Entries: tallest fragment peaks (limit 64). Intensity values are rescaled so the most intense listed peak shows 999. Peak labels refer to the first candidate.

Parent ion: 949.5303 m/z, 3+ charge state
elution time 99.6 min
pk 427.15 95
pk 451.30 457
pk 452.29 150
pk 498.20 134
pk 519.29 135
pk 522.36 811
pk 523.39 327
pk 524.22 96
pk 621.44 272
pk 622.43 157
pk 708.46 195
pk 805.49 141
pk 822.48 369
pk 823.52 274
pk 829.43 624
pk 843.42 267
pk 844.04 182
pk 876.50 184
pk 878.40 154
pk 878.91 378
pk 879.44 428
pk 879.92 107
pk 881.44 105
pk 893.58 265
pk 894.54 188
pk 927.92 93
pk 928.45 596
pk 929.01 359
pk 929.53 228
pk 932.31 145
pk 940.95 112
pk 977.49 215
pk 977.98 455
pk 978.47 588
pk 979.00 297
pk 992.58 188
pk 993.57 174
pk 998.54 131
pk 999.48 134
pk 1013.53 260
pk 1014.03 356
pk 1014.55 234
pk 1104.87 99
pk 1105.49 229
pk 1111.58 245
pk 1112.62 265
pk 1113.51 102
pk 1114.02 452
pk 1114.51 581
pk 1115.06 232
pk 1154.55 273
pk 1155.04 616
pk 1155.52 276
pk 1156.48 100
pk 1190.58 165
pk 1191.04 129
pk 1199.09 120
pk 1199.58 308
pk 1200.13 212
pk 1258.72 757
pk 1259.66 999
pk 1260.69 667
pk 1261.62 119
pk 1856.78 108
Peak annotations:
y2	522.36
b9	1258.72
b15++	928.45
y1	451.30
b16++	977.98
b19++	1114.02
b14++	878.91
y5	822.48
y2 iso1	523.39
y3	621.44
b13++	843.42
y6	893.58
b17++	1013.53
b8	1111.58
y4	708.46
y7	992.58
y6 iso1	894.54
y6-NH3	876.50
y1 iso1	452.29
y5-NH3	805.49
b2	519.29
b7	998.54
b21++	1199.09
b6-H2O	881.44
b19-H2O++	1104.87
Assignment: [+304.2071]-VDPPDAVLFPEEAAVVANSVAK[+304.2071] (confidence 0.99)
Modifications: a TMTpro tag on the N-terminus and a TMTpro tag on K22; Calculated monoisotopic mass: 2845.5723 Da; Error: -1.1 ppm; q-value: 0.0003; Organism: Streptomyces formicae

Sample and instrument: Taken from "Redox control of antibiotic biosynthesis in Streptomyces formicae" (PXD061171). Species sampled: Streptomyces formicae. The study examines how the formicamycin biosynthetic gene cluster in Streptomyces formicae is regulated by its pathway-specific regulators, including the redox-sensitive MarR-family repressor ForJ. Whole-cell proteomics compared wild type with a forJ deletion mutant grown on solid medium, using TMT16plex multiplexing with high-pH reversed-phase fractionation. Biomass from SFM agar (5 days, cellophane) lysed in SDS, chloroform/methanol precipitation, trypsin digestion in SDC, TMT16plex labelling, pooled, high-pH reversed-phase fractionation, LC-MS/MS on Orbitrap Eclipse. Sample details: material: whole-cell biomass; medium: SFM agar; time: 5 days growth. Cleavage enzyme: trypsin. MS2 spectra: CID, acquired on Orbitrap Eclipse. Fragment masses are of low resolution, good to about 0.5 m/z.